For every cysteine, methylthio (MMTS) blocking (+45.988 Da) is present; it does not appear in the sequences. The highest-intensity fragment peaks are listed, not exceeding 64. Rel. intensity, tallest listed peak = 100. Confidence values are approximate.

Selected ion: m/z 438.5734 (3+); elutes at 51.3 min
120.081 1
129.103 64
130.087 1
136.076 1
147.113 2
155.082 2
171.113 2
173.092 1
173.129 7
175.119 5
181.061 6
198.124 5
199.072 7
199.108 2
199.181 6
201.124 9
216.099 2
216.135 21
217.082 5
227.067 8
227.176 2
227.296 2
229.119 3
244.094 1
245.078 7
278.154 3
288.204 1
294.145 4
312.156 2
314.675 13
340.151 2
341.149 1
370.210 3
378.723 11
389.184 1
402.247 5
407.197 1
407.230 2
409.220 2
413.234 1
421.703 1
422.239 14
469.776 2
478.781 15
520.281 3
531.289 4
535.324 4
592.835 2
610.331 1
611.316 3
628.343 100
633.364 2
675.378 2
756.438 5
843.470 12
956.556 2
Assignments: LS-CO internal 173.129 | y1 175.119 | SK-H2O internal 198.124 | LL-CO internal 199.181 | LS internal 201.124 | EN-CO internal 216.099 | SK internal 216.135 | a2 217.082 | b2-H2O 227.067 | LL internal 227.176 | DL internal 229.119 | EN internal 244.094 | b2 245.078 | y2 288.204 | y5^2 314.675 | b3-H2O 340.151 | PEN internal 341.149 | y6-NH3^2 370.210 | y6^2 378.723 | y3 402.247 | y7-H2O^2 413.234 | y7^2 422.239 | y8-H2O^2 469.776 | y8^2 478.781 | y4 531.289 | y9^2 535.324 | y10^2 592.835 | y5-H2O 610.331 | y5-NH3 611.316 | y5 628.343 | y6 756.438 | y7 843.470 | y8 956.556
Sequences that fit:
- EDLLSKPENIR (firm)
Mass error: -0.2 ppm
Residues the ladder does not order: none

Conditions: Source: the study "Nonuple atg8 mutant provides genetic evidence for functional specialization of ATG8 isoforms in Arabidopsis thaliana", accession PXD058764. Species sampled: Arabidopsis thaliana. Sample details: strain: Col-0; material: seedlings, 7-day-old; extract: streptavidin pull-down of biotinylated proteins, on-bead trypsin digest. Protease used: trypsin. Fragmentation: HCD; instrument: Orbitrap Exploris 480.